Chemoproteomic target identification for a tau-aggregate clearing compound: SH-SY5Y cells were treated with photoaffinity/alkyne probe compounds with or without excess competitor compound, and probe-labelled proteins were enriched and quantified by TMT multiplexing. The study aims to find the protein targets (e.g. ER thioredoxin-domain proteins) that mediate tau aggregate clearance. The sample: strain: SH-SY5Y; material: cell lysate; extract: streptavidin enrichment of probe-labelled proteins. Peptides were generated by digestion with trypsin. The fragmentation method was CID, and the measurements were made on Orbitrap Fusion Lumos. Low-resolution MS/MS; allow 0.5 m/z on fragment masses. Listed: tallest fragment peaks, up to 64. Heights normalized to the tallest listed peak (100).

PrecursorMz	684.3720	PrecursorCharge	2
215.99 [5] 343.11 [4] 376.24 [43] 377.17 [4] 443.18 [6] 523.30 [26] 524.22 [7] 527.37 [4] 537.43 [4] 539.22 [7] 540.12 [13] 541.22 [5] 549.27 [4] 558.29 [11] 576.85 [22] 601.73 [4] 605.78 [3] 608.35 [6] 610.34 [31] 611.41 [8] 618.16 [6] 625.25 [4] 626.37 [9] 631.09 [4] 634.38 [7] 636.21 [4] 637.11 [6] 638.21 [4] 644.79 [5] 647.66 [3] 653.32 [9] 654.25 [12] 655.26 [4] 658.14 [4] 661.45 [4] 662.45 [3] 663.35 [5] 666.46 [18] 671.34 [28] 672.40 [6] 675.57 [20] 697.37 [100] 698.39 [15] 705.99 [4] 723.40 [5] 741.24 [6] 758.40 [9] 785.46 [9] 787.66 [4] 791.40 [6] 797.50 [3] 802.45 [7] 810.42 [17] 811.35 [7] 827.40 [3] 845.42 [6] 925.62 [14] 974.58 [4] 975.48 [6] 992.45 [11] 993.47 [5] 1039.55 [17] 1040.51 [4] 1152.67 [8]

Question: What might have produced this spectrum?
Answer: SQLNDISSFK[TMT6plex]
Match probability: 99%
Other candidates: none in contention

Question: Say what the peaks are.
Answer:
  215.99 b2+
  376.24 y1+
  377.17 y1+ iso1
  443.18 b4+
  523.30 y2+
  524.22 y2+ iso1
  558.29 b5+
  576.85 y8++
  610.34 y3+
  611.41 y3+ iso1
  653.32 b6-H2O+
  654.25 b6-NH3+
  655.26 b6-NH3+ iso1
  671.34 b6+
  672.40 b6+ iso1
  675.57 parent-H2O++
  697.37 y4+
  698.39 y4+ iso1
  741.24 b7-NH3+
  758.40 b7+
  810.42 y5+
  811.35 y5+ iso1
  827.40 b8-H2O+
  845.42 b8+
  925.62 y6+
  975.48 b9-NH3+
  992.45 b9+
  993.47 b9+ iso1
  1039.55 y7+
  1040.51 y7+ iso1
  1152.67 y8+